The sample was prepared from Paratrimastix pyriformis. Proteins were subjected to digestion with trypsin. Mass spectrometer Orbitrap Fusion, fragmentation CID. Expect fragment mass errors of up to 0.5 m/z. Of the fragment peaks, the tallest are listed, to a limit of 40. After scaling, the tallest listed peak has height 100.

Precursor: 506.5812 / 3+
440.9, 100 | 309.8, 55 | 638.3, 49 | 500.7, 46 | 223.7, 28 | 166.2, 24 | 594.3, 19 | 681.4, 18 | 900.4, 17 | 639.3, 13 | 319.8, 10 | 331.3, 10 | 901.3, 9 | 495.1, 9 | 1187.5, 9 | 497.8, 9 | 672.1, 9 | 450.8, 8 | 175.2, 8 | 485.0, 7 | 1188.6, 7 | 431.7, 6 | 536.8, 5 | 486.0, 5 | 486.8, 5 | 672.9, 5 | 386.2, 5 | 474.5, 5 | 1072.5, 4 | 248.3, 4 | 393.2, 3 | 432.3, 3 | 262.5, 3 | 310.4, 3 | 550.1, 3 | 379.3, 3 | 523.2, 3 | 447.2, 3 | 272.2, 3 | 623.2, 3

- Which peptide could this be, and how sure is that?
  1) [TMT6plex]-GVHDFDGDDRR: very strong, 99%

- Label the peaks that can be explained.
  y2++ at 166.2, y1+ at 175.2, y3++ at 223.7, y5++ at 309.8, b4++ at 319.8, y2+ at 331.3, b2+ at 386.2, b5++ at 393.2, y7-H2O++ at 431.7, y7++ at 440.9, b6++ at 450.8, parent-H2O+++ at 500.7, b3+ at 523.2, b8++ at 536.8, b9++ at 594.3, b4+ at 638.3, b4+ isotope at 639.3, b10++ at 672.1, b6+ at 900.4, b6+ isotope at 901.3, b8+ at 1072.5, b9+ at 1187.5, b9+ isotope at 1188.6

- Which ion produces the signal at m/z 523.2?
  At m/z 523.2: b3+, corresponding to the first 3 residues (GVH), charge 1+.

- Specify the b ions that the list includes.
  b2, b3, b4, b5, b6, b8, b9 and b10.